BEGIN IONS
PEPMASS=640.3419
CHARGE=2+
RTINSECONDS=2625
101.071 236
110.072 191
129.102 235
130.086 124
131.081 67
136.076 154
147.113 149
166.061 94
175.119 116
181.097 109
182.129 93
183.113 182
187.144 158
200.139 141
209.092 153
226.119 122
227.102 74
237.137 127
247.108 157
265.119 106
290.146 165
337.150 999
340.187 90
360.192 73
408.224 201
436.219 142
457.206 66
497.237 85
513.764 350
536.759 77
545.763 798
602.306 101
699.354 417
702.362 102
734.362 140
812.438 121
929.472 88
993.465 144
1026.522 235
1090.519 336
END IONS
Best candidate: AGPELLPQQGGGR (prob. 90%)
Modified residues: none; Error: +0.9 ppm; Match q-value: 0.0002; Protein's organism: Homo sapiens; Order not shown by the fragments: A1-P3, E4-L5, Q8-G12
Ion assignments: {"y1": 175.119, "y6": 602.306, "y7": 699.354, "y8": 812.438, "b3": 226.119, "b4-18": 337.150, "a2": 101.071, "int(PEL)": 340.187}

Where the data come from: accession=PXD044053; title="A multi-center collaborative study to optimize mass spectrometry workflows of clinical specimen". The specimen is from Homo sapiens. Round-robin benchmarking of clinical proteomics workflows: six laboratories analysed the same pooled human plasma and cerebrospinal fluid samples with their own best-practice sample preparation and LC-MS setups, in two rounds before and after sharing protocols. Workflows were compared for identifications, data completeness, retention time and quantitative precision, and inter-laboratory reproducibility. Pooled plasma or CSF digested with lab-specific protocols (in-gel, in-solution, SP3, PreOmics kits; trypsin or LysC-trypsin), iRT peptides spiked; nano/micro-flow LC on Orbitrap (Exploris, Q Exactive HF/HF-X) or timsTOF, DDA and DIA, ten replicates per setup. The proteins were cleaved with trypsin. MS/MS fragmentation: HCD.